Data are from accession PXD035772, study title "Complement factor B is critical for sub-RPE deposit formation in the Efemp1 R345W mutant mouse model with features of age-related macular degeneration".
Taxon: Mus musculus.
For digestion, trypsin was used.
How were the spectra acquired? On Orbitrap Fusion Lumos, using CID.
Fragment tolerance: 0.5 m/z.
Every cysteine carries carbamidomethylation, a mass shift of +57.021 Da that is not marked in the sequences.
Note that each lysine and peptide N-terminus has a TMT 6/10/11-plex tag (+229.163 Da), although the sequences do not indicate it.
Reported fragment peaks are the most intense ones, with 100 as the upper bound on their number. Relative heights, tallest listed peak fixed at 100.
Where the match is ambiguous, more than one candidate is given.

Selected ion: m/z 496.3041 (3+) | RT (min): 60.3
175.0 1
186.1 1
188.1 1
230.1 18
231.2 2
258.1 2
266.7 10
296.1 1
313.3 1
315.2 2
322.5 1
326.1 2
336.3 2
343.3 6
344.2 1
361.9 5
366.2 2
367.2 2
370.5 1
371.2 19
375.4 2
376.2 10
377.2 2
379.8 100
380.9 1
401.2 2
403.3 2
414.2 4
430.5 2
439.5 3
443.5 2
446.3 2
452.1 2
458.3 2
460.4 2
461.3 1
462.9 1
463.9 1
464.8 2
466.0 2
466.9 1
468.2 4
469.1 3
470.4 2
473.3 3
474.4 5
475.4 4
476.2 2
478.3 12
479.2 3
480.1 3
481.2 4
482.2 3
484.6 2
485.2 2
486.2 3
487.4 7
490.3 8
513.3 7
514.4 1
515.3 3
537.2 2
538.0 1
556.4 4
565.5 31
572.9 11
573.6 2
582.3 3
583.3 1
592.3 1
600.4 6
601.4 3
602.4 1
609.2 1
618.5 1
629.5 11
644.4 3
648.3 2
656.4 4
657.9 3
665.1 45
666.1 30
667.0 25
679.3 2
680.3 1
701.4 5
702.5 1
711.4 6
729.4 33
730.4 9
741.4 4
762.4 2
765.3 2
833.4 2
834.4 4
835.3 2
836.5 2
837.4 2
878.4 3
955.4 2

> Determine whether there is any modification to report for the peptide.
No reportable modification.

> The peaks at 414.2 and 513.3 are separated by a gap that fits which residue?
The gap amounts to 99.1; the matching residue is valine (V) at residue mass 99.1.

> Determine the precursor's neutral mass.
It is 1485.890 Da, since (m/z − 1.00728) × 3 gives that value.

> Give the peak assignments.
- y1, 376.2
- y2^2, 266.7
- y4^2, 379.8
- y8^2, 572.9
- b1, 343.3
- b2, 414.2
- b3, 513.3
- b4, 600.4
- b5, 729.4
- b7, 955.4
- b7^2, 478.3
- b8^2, 556.4
- y2-17, 515.3
- y4-17, 741.4
- b5-18, 711.4
- y1 isotope, 377.2
- b3 isotope, 514.4
- b4 isotope, 601.4
- b5 isotope, 730.4

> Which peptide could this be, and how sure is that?
LAVSEPERK
Probability: 99%

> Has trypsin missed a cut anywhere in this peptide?
1 in total, after R8.

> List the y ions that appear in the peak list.
y1, y2, y4 and y8.

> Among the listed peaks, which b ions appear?
b1, b2, b3, b4, b5, b7 and b8.

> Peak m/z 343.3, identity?
It is b1 at m/z 343.3: the first residue (L), charge 1+.